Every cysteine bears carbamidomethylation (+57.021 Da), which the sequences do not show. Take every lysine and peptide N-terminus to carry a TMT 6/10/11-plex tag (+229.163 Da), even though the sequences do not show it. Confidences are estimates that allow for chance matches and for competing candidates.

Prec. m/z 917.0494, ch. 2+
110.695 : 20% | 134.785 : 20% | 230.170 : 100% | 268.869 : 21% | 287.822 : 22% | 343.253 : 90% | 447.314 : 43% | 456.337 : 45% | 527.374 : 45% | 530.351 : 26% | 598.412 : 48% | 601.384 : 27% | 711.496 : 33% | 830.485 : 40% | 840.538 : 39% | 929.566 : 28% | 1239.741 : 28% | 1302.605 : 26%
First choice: LLAALEVASAAM[+15.9949]AK
Assignment confidence: confident
Not ruled out: n/a
Cleavages seen: 8 of 13
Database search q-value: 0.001
Protein's organism: Homo sapiens
Assignments:
m/z 447.314: y2
m/z 343.253: b1
m/z 456.337: b2
m/z 527.374: b3
m/z 598.412: b4
m/z 711.496: b5
m/z 840.538: b6
m/z 1239.741: b11
m/z 530.351: y3-CH4SO
m/z 601.384: y4-CH4SO
m/z 929.566: y8-CH4SO
m/z 230.170: tag ion

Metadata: Taxonomy: Homo sapiens. Experimental condition: material: lysate mix of HEK293, K-562, HepG2 cells and placenta; method: kinobeads pull-down, TMT labelled. Protein digestion was performed with trypsin.